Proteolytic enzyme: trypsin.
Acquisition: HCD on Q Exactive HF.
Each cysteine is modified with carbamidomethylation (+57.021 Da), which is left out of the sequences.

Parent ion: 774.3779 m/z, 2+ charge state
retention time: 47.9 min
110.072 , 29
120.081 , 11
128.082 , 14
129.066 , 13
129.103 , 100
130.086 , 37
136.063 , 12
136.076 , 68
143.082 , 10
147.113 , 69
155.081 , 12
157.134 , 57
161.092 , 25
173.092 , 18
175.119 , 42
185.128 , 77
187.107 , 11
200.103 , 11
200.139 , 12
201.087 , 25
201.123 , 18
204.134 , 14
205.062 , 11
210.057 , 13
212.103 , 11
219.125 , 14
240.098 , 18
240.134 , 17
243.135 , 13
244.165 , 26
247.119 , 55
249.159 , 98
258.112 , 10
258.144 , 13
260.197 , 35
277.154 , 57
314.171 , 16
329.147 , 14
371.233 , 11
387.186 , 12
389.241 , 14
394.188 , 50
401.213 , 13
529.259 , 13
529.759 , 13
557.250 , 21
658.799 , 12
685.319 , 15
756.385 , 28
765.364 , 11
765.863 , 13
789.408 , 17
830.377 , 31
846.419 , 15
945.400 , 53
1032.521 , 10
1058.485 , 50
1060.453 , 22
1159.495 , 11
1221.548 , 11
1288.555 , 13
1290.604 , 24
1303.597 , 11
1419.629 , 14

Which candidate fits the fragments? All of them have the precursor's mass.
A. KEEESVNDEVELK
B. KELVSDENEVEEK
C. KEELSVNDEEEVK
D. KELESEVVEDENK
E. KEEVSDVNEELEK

The answer is A. How many b and y ions match? 12 for A, 5 for B, 5 for C, 5 for D and 8 for E.

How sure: 99%
Explained peaks: 129.103 is y1-H2O, 130.086 is y1-NH3, 147.113 is y1, 240.134 is b2-H2O, 258.144 is b2, 260.197 is y2, 329.147 is int. VND, 371.233 is y3-H2O, 387.186 is b3, 389.241 is y3, 765.364 is p-H2O²⁺, 765.863 is p-NH3²⁺, 846.419 is y7, 1032.521 is y9, 1060.453 is b9, 1159.495 is b10, 1288.555 is b11, 1290.604 is y11, 1419.629 is y12